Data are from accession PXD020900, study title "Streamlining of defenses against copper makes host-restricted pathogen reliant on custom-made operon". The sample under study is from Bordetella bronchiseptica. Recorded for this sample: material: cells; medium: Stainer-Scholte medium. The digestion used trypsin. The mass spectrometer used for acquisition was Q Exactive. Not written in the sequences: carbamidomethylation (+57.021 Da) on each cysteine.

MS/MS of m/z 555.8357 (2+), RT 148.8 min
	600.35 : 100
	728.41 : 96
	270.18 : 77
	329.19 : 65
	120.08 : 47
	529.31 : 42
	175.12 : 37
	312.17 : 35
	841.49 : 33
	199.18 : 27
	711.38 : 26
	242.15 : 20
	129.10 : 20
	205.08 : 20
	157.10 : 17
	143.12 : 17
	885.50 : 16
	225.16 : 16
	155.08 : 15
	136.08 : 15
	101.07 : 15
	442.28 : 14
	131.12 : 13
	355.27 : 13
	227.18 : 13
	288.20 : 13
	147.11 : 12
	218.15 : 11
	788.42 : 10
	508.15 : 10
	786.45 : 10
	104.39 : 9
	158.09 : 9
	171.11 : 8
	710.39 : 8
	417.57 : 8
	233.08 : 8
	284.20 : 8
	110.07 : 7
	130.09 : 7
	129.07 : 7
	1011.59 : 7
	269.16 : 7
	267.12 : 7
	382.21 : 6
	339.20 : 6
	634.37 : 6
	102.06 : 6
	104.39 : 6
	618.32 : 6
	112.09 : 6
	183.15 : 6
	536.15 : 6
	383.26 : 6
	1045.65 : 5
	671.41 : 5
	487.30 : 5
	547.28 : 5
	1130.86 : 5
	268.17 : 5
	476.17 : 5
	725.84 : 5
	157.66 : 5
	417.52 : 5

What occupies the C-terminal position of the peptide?
R (arginine).

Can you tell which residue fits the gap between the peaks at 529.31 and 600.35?
They sit 71.04 apart, and that matches alanine (A) (residue mass 71.04).

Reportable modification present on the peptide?
None.

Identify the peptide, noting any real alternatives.
* VGLLQASLPGR 99%

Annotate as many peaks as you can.
101.07	Q immonium
112.09	R-NH3 immonium
129.10	a2
143.12	int GL-CO
155.08	int PG
157.10	b2
158.09	y1-NH3
171.11	int GL
175.12	y1
199.18	int LL-CO
227.18	int LL
242.15	int LQ
268.17	int LPG
270.18	b3
284.20	int GLL
312.17	y3-NH3
329.19	y3
355.27	a4
383.26	b4
442.28	y4
529.31	y5
600.35	y6
710.39	y7-H2O
711.38	y7-NH3
728.41	y7
841.49	y8
1011.59	y10

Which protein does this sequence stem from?
Dihydrofolate synthase/folylpolyglutamate synthase (folC, A0ABR4RHE8), residues 283 to 293.

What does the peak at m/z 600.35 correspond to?
m/z 600.35 = y6; the last 6 residues (ASLPGR), charge 1+.

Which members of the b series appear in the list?
b2, b3 and b4.

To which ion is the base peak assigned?
Peak at m/z 600.35, assigned y6: the last 6 residues (ASLPGR), charge 1+.